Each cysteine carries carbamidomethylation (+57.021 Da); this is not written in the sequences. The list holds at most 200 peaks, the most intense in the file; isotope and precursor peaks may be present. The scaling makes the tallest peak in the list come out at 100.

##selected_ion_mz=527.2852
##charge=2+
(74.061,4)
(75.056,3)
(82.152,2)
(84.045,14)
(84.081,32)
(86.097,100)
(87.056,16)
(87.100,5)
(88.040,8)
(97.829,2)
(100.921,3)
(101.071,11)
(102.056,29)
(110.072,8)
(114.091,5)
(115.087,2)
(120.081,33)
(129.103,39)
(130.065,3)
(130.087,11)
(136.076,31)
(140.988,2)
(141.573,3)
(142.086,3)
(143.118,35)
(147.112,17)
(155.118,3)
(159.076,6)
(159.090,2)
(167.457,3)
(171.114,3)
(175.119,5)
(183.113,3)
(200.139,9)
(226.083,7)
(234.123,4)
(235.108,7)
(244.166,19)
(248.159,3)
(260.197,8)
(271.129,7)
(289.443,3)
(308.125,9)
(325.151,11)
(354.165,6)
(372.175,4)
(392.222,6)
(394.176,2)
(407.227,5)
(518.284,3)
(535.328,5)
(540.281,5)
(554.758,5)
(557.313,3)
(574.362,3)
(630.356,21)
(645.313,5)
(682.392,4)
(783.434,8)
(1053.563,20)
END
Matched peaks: 147.112 y1; 244.166 y2; 407.227 y3; 535.328 y4; 682.392 y5; 783.434 y6; 392.222 y6++; 142.086 b1; 271.129 b2; 372.175 b3; 129.103 y1-H2O; 130.087 y1-NH3; 354.165 b3-H2O; 114.091 a1; 518.284 parent-H2O++; 1053.563 parent; 540.281 internal TFKY; 74.061 imm. T; 84.045 imm. E-H2O; 84.081 imm. K-NH3; 86.097 imm. L/I; 102.056 imm. E; 120.081 imm. F; 136.076 imm. Y; 87.100 imm. L/I M+1
Rank 1: [Formyl]-IETFKYPK (85%)
Formula: C51H76N10O14
Monoisotopic mass: 1052.5542 Da
Neutral mass: 1052.556 Da
Residues the ladder does not order: none

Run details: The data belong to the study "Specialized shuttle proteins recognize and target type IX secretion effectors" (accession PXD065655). The sample derives from Flavobacterium johnsoniae. Experimental condition: strain: CJ1827 (streptomycin-resistant derivative of ATCC 17061); material: cell lysate; medium: Casitone Yeast Extract (CYE); extract: anti-GFP co-immunoprecipitation after DSSO cross-linking. The peptides result from digestion with trypsin. The peptides were measured on Q Exactive Plus. Note that fragments of known charge are reported as if singly charged.